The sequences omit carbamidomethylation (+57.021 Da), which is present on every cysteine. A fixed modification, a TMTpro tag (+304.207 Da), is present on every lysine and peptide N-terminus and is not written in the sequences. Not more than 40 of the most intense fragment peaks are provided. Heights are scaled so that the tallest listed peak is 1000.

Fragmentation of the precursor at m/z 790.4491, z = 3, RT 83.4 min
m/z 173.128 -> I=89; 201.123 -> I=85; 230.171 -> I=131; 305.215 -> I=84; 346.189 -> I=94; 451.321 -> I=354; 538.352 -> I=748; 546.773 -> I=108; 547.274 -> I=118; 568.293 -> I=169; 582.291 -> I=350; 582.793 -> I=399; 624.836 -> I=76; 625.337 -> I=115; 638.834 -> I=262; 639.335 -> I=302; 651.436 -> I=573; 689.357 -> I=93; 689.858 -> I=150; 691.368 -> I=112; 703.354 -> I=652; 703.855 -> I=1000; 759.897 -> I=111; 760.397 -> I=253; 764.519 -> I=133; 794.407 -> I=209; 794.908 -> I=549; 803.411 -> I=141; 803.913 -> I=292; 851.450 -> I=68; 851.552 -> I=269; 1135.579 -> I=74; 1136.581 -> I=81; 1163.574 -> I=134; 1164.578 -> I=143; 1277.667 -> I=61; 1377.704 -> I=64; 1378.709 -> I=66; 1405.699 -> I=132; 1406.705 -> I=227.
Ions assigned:
173.128: int. IS-CO
201.123: int. IS
305.215: whole tag
346.189: b3^2
451.321: y1
538.352: y2
546.773: b7^2
547.274: b7^2 M+1
582.291: b8^2
582.793: b8^2 M+1
638.834: b9^2
639.335: b9^2 M+1
651.436: y3
691.368: b3
703.354: b10^2
703.855: b10^2 M+1
759.897: b11^2
764.519: y4
794.407: b12-H2O^2
803.411: b12^2
851.552: y5
1135.579: a8
1136.581: a8 M+1
1163.574: b8
1164.578: b8 M+1
1377.704: a10
1378.709: a10 M+1
1405.699: b10
Leading candidate: RDDTWGGAIEISILSK
How sure: 99%
Could also be: none found
Modified residues: only the fixed ones
Precursor mass error: +0.3 ppm
Backbone bonds with an ion: 10 of 15
Source protein: Ubiquitin thioesterase OTU1 (YOD1, Q5VVQ6)
Taxon: Homo sapiens
Order not shown by the fragments: R1-D3, T4-G7

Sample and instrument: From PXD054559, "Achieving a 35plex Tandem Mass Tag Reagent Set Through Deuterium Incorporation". Sample organism: Homo sapiens. Digestion protease: trypsin. For these spectra the fragmentation method was HCD.